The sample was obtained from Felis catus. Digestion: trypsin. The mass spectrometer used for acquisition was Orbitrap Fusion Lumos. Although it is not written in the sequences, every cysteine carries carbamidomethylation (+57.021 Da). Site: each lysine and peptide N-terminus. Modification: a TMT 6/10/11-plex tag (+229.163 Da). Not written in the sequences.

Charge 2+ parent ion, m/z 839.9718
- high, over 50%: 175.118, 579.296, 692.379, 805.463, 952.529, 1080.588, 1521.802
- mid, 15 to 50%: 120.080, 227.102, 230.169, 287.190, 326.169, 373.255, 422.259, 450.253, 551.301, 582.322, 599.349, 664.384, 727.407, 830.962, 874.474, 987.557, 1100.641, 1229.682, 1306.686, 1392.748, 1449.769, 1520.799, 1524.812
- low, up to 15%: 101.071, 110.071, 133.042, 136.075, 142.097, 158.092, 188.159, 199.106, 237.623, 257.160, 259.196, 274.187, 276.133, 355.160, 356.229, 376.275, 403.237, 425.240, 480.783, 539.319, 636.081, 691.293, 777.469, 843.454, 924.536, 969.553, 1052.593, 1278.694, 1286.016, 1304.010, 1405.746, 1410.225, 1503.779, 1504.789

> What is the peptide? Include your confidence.
1. GYELLFQPEVVR - firm

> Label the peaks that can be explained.
101.071  imm. Q
120.080  imm. F
136.075  imm. Y
158.092  y(1)-NH3
175.118  y(1)
199.106  int(PE-CO)
227.102  int(PE)
230.169  whole tag
257.160  y(2)-NH3
259.196  a(1)
274.187  y(2)
276.133  int(FQ)
287.190  b(1)
326.169  int(PEV)
355.160  int(QPE)
356.229  y(3)-NH3
373.255  y(3)
422.259  a(2)
425.240  int(PEVV)
450.253  b(2)
551.301  a(3)
579.296  b(3)
582.322  y(5)-NH3
599.349  y(5)
664.384  a(4)
692.379  b(4)
727.407  y(6)
777.469  a(5)
805.463  b(5)
830.962  p-H2O++
874.474  y(7)
924.536  a(6)
952.529  b(6)
969.553  y(8)-H2O
987.557  y(8)
1052.593  a(7)
1080.588  b(7)
1100.641  y(9)
1229.682  y(10)
1278.694  a(9)
1306.686  b(9)
1392.748  y(11)
1405.746  b(10)

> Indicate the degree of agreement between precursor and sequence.
The theoretical value, m/z 839.9719, yields a relative error of -0.1 ppm.

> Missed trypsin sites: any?
Missed cleavages: none.

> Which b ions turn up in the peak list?
b1, b2, b3, b4, b5, b6, b7, b9 and b10.